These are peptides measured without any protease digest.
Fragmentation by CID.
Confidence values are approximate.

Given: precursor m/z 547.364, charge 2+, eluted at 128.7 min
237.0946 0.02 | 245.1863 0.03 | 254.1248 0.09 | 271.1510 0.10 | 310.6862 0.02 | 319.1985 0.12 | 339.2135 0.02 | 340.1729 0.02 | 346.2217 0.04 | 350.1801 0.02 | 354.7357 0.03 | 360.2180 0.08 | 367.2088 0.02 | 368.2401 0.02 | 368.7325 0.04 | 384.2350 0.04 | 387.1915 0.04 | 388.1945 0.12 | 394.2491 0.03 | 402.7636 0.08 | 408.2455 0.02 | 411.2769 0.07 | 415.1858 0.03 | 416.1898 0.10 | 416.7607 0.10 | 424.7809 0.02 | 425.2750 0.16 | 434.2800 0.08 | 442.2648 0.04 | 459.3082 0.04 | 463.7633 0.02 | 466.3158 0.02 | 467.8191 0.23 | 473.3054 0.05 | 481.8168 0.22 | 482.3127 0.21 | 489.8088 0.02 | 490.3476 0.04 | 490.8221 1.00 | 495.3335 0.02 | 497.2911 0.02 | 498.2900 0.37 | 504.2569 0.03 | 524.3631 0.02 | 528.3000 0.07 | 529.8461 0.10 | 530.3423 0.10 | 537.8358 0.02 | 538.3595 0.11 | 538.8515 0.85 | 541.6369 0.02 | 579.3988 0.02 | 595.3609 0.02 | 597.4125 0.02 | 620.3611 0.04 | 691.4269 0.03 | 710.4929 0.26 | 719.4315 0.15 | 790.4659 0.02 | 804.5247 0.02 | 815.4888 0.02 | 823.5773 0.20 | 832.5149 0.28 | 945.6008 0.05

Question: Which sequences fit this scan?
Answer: NRLPRVLIL
Reliability: 99%

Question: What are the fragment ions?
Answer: 245.1863: y2; 710.4929: y6; 823.5773: y7; 490.3476: y8++; 271.1510: b2; 384.2350: b3; 319.1985: b5++; 368.7325: b6++; 425.2750: b7++; 481.8168: b8++; 254.1248: b2-NH3; 367.2088: b3-NH3; 620.3611: b5-NH3; 310.6862: b5-NH3++; 719.4315: b6-NH3; 360.2180: b6-NH3++; 832.5149: b7-NH3; 416.7607: b7-NH3++; 945.6008: b8-NH3; 473.3054: b8-NH3++; 538.3595: prec-H2O++; 538.8515: prec-NH3++; 466.3158: int LPRV; 579.3988: int PRVLI

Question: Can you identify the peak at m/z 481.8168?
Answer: m/z 481.8168 is identified as b8++, representing the first 8 residues (NRLPRVLI), charge 2+.

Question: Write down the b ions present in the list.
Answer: b2, b3, b5, b6, b7 and b8.